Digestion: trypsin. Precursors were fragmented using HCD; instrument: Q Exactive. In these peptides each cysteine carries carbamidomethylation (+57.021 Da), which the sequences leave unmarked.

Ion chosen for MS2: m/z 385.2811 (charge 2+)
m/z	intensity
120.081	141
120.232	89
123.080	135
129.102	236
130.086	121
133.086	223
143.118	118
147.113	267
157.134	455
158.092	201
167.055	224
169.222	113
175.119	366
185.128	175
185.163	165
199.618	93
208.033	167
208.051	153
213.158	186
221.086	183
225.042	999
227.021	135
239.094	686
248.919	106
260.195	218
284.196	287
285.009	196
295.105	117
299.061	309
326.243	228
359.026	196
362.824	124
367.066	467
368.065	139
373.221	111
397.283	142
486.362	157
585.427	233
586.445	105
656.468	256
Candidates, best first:
* LAVLLLK 99%
PTMs: none
Formula: C38H72N8O8
Precursor error: +0.4 ppm
Peak annotations:
120.081	141	unassigned
120.232	89	unassigned
123.080	135	unassigned
129.102	236	y1-18
130.086	121	y1-17
133.086	223	unassigned
143.118	118	unassigned
147.113	267	y1
157.134	455	a2
158.092	201	unassigned
167.055	224	unassigned
169.222	113	unassigned
175.119	366	unassigned
185.128	175	b2
185.163	165	unassigned
199.618	93	unassigned
208.033	167	unassigned
208.051	153	unassigned
213.158	186	unassigned
221.086	183	unassigned
225.042	999	unassigned
227.021	135	unassigned
239.094	686	unassigned
248.919	106	unassigned
260.195	218	y2
284.196	287	b3
285.009	196	unassigned
295.105	117	unassigned
299.061	309	unassigned
326.243	228	int(VLL)
359.026	196	unassigned
362.824	124	unassigned
367.066	467	unassigned
368.065	139	unassigned
373.221	111	unassigned
397.283	142	b4
486.362	157	y4
585.427	233	y5
586.445	105	unassigned
656.468	256	y6